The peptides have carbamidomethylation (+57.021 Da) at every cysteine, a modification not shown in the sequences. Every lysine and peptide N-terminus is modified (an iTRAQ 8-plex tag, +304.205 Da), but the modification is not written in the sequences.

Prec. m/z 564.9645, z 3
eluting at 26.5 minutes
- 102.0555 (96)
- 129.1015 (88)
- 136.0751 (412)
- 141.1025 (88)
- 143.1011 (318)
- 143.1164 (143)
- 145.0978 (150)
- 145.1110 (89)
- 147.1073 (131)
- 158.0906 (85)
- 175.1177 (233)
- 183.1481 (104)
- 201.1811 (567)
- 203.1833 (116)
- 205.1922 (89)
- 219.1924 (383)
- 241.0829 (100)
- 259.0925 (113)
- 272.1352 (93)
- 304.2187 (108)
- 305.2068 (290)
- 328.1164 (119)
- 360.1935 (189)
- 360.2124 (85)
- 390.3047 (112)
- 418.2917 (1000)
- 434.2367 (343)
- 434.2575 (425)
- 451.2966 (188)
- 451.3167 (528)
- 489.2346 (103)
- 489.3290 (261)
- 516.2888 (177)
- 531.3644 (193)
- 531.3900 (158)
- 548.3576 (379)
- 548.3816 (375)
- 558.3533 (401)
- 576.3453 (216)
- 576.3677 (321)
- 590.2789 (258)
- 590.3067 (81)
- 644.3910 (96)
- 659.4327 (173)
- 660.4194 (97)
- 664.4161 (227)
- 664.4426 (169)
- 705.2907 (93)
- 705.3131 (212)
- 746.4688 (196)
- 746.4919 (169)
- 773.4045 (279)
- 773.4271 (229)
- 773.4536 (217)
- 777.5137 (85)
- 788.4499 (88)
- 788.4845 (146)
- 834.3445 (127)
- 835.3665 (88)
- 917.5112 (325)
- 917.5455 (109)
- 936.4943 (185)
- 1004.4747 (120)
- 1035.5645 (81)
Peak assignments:
175.1177  y(1)
360.1935  y(3)
489.2346  y(4)
590.2789  y(5)
705.3131  y(6)
834.3445  y(7)
1004.4747  y(9)
418.2917  b(1)
489.3290  b(2)
576.3677  b(3)
746.4688  b(5)
158.0906  y(1)-NH3
272.1352  y(2)-NH3
558.3533  b(3)-H2O
390.3047  a(1)
548.3816  a(3)
102.0555  immonium E
305.2068  whole tag
Match: LASIGLEN(+0.98)TEANR (very high)
PTMs: deamidation on N8 | Formula: C64[13C]7H121N20[15N]O26 | Monoisotopic mass: 1691.8997 Da | Mass error: -16.5 ppm | Matched intensity: 34% | Bond coverage: 11 of 12 | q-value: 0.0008 | Precursor neutral mass: 1691.872 Da | Residues whose order the peaks leave open: A11-N12

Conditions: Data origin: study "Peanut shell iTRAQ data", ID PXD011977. The sample was taken from Arachis hypogaea. Experimental condition: run type: fraction series; material: shell; extract: high-pH reversed-phase peptide fraction; itraq channels: mixed treatment conditions. Protease for the digest: trypsin. Instrument = TripleTOF 5600.